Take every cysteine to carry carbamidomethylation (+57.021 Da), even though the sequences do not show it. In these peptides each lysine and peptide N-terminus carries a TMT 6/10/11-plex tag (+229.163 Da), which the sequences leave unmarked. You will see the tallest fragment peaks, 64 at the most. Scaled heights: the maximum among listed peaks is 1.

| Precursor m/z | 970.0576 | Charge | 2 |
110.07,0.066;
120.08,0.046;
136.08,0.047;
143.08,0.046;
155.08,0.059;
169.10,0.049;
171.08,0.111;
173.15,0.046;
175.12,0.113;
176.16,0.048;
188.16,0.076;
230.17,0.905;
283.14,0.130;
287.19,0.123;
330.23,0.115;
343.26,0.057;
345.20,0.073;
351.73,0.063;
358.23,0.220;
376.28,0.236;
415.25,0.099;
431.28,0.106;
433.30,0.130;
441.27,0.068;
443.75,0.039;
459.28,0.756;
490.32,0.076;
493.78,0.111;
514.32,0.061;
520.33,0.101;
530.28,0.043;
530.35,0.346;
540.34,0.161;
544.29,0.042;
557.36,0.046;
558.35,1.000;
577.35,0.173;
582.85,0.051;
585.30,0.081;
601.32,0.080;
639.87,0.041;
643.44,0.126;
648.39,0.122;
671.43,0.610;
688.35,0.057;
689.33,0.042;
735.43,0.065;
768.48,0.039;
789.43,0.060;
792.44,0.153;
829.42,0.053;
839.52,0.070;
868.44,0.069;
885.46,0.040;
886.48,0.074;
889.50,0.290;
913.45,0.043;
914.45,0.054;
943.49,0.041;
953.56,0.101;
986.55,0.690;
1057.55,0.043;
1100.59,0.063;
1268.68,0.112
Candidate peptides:
* GATVLPANPPGSAGSGK (prob. 0.99)
Mods: only the fixed ones; Monoisotopic mass: 1938.0940 Da; Error: +3.4 ppm; Cleavages seen: 16 of 16; Protein: Oxysterol-binding protein 1 (Osbp, Q3B7Z2)
Fragment assignments: 376.28 -> y1 | 433.30 -> y2 | 520.33 -> y3 | 577.35 -> y4 | 648.39 -> y5 | 735.43 -> y6 | 792.44 -> y7 | 889.50 -> y8 | 986.55 -> y9 | 493.78 -> y9^2 | 1100.59 -> y10 | 1268.68 -> y12 | 287.19 -> b1 | 358.23 -> b2 | 459.28 -> b3 | 558.35 -> b4 | 671.43 -> b5 | 768.48 -> b6 | 839.52 -> b7 | 953.56 -> b8 | 441.27 -> b3-18 | 540.34 -> b4-18 | 330.23 -> a2 | 431.28 -> a3 | 530.35 -> a4 | 643.44 -> a5 | 155.08 -> internal-PG | 169.10 -> internal-PA | 283.14 -> internal-PAN | 230.17 -> cleaved tag

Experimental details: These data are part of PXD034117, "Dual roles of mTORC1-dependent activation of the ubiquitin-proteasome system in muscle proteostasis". Source species: Mus musculus. The proteins underwent trypsin digestion. For these measurements the instrument was Q Exactive HF.